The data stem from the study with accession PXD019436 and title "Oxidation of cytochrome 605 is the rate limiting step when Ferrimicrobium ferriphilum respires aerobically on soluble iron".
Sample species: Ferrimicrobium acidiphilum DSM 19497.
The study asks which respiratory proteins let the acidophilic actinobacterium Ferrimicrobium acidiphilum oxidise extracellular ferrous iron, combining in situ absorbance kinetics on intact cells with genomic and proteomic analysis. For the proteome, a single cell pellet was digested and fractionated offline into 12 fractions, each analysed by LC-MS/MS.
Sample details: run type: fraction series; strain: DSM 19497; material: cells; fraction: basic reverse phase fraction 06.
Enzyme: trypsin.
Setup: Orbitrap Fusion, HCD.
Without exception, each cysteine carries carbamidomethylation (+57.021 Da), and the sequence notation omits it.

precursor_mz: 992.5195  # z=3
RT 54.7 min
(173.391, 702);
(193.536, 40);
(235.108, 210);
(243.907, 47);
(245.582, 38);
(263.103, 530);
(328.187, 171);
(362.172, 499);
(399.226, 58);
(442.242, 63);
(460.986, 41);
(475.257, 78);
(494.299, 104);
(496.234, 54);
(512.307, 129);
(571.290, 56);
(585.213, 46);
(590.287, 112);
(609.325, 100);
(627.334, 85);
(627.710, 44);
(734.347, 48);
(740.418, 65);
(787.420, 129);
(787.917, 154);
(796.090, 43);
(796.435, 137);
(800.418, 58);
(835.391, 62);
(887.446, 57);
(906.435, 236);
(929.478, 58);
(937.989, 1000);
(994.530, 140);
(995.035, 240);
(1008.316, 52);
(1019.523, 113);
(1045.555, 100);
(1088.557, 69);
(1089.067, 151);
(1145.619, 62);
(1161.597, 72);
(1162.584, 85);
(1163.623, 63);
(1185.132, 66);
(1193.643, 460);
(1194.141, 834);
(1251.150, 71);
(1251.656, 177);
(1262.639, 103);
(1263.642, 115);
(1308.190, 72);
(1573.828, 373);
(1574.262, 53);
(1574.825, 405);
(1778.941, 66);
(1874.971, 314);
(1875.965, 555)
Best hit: DFVLN(deam)PLSTLPGFPTLTAAIATYEHASK
Certainty: 98%
PTMs: deamidation on N5
Molecular formula: C138H211N31O42
Calculated mass: 2974.5328 Da
Cleavages seen: 17 of 27
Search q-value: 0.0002
Taxon: Ferrimicrobium acidiphilum
Measured neutral mass: 2974.537 Da
Residues whose order the peaks leave open: D1-F2, P6-L7, P11-F13, P14-L16, H25-K28
Assigned peaks:
(173.391, 702) <n/a>;
(193.536, 40) <n/a>;
(235.108, 210) <a2>;
(243.907, 47) <n/a>;
(245.582, 38) <n/a>;
(263.103, 530) <b2>;
(328.187, 171) <int(VLN(deam))>;
(362.172, 499) <b3>;
(399.226, 58) <int(PLST)>;
(442.242, 63) <y4>;
(460.986, 41) <n/a>;
(475.257, 78) <b4>;
(494.299, 104) <n/a>;
(496.234, 54) <n/a>;
(512.307, 129) <int(PLSTL)>;
(571.290, 56) <y5>;
(585.213, 46) <n/a>;
(590.287, 112) <b5>;
(609.325, 100) <n/a>;
(627.334, 85) <n/a>;
(627.710, 44) <n/a>;
(734.347, 48) <y6>;
(740.418, 65) <n/a>;
(787.420, 129) <y15^2>;
(787.917, 154) <y15^2 isotope>;
(796.090, 43) <n/a>;
(796.435, 137) <n/a>;
(800.418, 58) <b7>;
(835.391, 62) <y7>;
(887.446, 57) <b8>;
(906.435, 236) <y8>;
(929.478, 58) <y18-NH3^2>;
(937.989, 1000) <y18^2>;
(994.530, 140) <y19^2>;
(995.035, 240) <y19^2 isotope>;
(1008.316, 52) <n/a>;
(1019.523, 113) <y9>;
(1045.555, 100) <n/a>;
(1088.557, 69) <y21^2>;
(1089.067, 151) <y21^2 isotope>;
(1145.619, 62) <n/a>;
(1161.597, 72) <y11>;
(1162.584, 85) <n/a>;
(1163.623, 63) <n/a>;
(1185.132, 66) <y23-NH3^2>;
(1193.643, 460) <y23^2>;
(1194.141, 834) <y23^2 isotope>;
(1251.150, 71) <y24^2>;
(1251.656, 177) <y24^2 isotope>;
(1262.639, 103) <y12>;
(1263.642, 115) <y12 isotope>;
(1308.190, 72) <n/a>;
(1573.828, 373) <y15>;
(1574.262, 53) <n/a>;
(1574.825, 405) <y15 isotope>;
(1778.941, 66) <n/a>;
(1874.971, 314) <y18>;
(1875.965, 555) <y18 isotope>